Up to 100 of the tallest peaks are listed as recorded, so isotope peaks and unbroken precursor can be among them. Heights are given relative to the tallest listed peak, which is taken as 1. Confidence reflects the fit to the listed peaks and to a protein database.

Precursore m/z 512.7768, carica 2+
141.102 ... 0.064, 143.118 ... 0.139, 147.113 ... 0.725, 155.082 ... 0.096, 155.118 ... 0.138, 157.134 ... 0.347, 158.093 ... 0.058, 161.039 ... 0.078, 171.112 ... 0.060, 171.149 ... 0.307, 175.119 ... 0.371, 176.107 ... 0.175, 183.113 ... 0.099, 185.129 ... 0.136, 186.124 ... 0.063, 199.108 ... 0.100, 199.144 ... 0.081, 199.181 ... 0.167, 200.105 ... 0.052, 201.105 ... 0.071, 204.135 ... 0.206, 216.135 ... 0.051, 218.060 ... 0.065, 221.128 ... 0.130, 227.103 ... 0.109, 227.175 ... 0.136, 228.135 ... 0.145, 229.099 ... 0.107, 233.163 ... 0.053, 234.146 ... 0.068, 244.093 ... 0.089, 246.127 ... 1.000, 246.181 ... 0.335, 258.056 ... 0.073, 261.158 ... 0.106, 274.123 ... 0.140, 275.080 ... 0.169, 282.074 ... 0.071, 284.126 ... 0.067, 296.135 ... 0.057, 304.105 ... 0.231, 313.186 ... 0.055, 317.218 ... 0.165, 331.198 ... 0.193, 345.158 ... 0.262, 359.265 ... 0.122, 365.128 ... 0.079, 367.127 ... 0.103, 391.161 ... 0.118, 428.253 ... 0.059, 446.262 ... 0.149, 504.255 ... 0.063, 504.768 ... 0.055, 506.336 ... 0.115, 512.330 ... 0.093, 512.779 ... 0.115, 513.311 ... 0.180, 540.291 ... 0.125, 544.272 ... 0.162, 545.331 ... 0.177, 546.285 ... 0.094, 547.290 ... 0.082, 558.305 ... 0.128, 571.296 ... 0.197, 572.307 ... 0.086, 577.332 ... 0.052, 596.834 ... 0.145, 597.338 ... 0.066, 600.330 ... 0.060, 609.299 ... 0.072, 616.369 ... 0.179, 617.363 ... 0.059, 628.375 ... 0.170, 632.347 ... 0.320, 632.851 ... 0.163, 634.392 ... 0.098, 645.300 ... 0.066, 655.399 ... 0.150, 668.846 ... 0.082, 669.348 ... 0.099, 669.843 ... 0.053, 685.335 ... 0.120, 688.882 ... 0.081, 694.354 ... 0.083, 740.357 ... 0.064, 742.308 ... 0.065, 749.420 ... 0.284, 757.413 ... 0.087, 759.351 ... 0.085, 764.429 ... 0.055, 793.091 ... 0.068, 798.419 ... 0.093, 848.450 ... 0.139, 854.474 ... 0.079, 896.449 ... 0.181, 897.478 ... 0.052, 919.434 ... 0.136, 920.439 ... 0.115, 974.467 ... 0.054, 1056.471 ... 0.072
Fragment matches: y1 at 147.113, y2 at 234.146, y3 at 331.198, y5 at 577.332, y8 at 896.449, b2 at 186.124, b6 at 694.354, y2-H2O at 216.135, y3-H2O at 313.186, b3-NH3 at 284.126, precursor-NH3²⁺ at 504.255, precursor²⁺ at 512.779
Likeliest peptide: KGDFVFPSK (0.90)
Mods: none; Chemical formula: C49H73N11O13; Precursor mass error: +0.1 ppm; Bond coverage: 6 of 8; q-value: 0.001; From protein: Putative helicase MOV-10 (MOV10, Q0V8H6); Protein's organism: Bos taurus; Precursor neutral mass: 1023.539 Da; Residues whose order the peaks leave open: D3-F4, V5-F6

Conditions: organism=Bos taurus. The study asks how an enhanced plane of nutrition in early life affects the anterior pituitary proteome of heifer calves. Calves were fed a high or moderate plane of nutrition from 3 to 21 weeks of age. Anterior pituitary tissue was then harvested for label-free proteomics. Sample conditions: material: anterior pituitary; time: 21 weeks of age. Proteins were digested with trypsin. Instrument: Q Exactive HF (fragmentation by HCD).